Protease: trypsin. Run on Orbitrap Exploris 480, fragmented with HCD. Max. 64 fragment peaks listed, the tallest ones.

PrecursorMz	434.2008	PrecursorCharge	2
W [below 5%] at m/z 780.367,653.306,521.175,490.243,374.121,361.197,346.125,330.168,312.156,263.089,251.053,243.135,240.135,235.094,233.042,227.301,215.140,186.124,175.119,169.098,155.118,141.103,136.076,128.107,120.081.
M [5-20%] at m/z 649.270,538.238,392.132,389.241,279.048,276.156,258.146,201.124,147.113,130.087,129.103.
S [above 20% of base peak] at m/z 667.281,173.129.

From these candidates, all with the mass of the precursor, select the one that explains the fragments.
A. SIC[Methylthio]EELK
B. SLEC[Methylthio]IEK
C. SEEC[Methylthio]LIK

B
Matched b and y ions: 5 for A, 8 for B and 3 for C.

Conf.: 0.99
Matched peaks:
a2 173.129
y5 667.281
b2 201.124
y2-H2O 258.146
y2 276.156
y1 147.113
y4 538.238
internal EC[Methylthio] 279.048
y5-H2O 649.270
y1-H2O 129.103
internal LEC[Methylthio] 392.132
y1-NH3 130.087
y3 389.241
internal LE 243.135
internal C[Methylthio]I-CO 235.094
y6 780.367
internal LE-CO 215.140
internal LEC[Methylthio]-H2O 374.121
internal EC[Methylthio]-CO 251.053
b3-H2O 312.156
internal EC[Methylthio]IE 521.175
internal C[Methylthio]I 263.089
b3 330.168